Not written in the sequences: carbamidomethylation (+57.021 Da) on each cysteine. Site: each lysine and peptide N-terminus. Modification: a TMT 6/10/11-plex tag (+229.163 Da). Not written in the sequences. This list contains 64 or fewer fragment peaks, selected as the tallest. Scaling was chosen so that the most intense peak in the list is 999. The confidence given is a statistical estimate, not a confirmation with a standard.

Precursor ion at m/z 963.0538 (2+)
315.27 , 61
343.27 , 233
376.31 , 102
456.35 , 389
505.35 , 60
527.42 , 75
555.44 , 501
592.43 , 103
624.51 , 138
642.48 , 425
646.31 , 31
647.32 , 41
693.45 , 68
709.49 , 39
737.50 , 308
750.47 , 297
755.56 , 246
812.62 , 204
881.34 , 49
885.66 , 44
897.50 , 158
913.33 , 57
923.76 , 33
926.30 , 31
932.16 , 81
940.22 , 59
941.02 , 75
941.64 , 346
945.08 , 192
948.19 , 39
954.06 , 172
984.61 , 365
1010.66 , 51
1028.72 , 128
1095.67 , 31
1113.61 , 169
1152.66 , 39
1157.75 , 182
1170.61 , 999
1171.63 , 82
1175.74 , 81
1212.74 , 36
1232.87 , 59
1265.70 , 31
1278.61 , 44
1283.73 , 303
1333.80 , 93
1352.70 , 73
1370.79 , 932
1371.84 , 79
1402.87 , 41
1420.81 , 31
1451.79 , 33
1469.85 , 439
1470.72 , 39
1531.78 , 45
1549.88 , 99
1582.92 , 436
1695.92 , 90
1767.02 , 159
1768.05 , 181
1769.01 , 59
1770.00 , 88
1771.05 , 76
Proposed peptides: {"ILVSIGESFGTSEK": 0.99}
Modified residues: only the fixed ones; Chemical formula: C81[13C]8H147N17[15N]2O27; Calculated monoisotopic mass: 1924.0923 Da; Matched intensity: 86%; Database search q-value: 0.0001; Source protein: Retinoblastoma-associated protein (RB1, P06400); Protein positions: 831-844; Species: Homo sapiens; Measured neutral mass: 1924.093 Da
Matched peaks:
a1+	315.27
b1+	343.27
y1+	376.31
b2+	456.35
y2+	505.35
a3+	527.42
b3+	555.44
y3+	592.43
b4-H2O+	624.51
b4+	642.48
y4+	693.45
b5-H2O+	737.50
y5+	750.47
b5+	755.56
b6+	812.62
y6+	897.50
b7-H2O+	923.76
b7+	941.64
p-H2O++	954.06
y7+	984.61
b8-H2O+	1010.66
b8+	1028.72
y8-H2O+	1095.67
y8+	1113.61
y9-H2O+	1152.66
b9-H2O+	1157.75
y9+	1170.61
y9+ M+1	1171.63
b9+	1175.74
b10+	1232.87
y10-H2O+	1265.70
y10+	1283.73
b11+	1333.80
y11-H2O+	1352.70
y11+	1370.79
y11+ M+1	1371.84
b12-H2O+	1402.87
b12+	1420.81
y12-H2O+	1451.79
y12+	1469.85
y12+ M+1	1470.72
b13-H2O+	1531.78
b13+	1549.88
y13+	1582.92

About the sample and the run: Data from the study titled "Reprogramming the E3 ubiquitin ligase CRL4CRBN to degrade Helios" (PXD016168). The sample originates from Homo sapiens. Conditions of this sample: run type: fraction series; strain: Jurkat; material: cells; health: T-cell acute lymphoblastic leukemia cell line; time: 4 hours; tmt channels: vehicle (DMSO) x3, ALV1 1 µM, ALV2 1 µM; fraction: 10. Proteolysis: trypsin. Acquisition: CID on Orbitrap Fusion Lumos. Expect fragment mass errors of up to 0.5 m/z.